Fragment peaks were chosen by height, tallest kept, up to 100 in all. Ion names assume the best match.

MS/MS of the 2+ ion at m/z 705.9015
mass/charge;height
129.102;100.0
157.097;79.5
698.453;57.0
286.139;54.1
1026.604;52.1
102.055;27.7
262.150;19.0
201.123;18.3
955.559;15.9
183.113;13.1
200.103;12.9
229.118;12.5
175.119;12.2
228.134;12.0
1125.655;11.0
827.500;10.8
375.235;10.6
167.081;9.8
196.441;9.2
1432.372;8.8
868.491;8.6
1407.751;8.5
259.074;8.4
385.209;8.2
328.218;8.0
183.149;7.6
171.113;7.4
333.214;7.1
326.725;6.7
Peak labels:
175.119 → y1
262.150 → y2
375.235 → y3
698.453 → y6
827.500 → y7
955.559 → y8
1026.604 → y9
1125.655 → y10
157.097 → b2
286.139 → b3
385.209 → b4
129.102 → a2
171.113 → int VA
183.113 → int IS-H2O
200.103 → int AQ
201.123 → int IS
229.118 → int VE
102.055 → immonium E
Top candidate: GVEVAQEPLLISR
Estimated confidence: high, 99%
Mods: none; Elemental formula: C62H107N17O20; Mass error: +0.4 ppm; Intensity explained: 85%; Cleavages seen: 9 of 12; Protein: Antitoxin (E6A55_33145, A0AAF1D5E8); Residues: 19-31; Taxon: Cupriavidus necator; Neutral mass: 1409.788 Da

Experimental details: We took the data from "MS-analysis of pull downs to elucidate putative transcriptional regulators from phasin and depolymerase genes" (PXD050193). This sample is of Cupriavidus necator H16 origin. Sample conditions: strain: Re2058/pCB113 (derived from H16); material: promoter pull-down eluate from crude protein extract; medium: mineral salts medium with canola oil and urea; treatment: promoter DNA pull-down. Protein digestion was performed with trypsin. Spectrometer: Q Exactive HF. Fragment m/z values are singly charged equivalents where a charge could be assigned, and as recorded otherwise.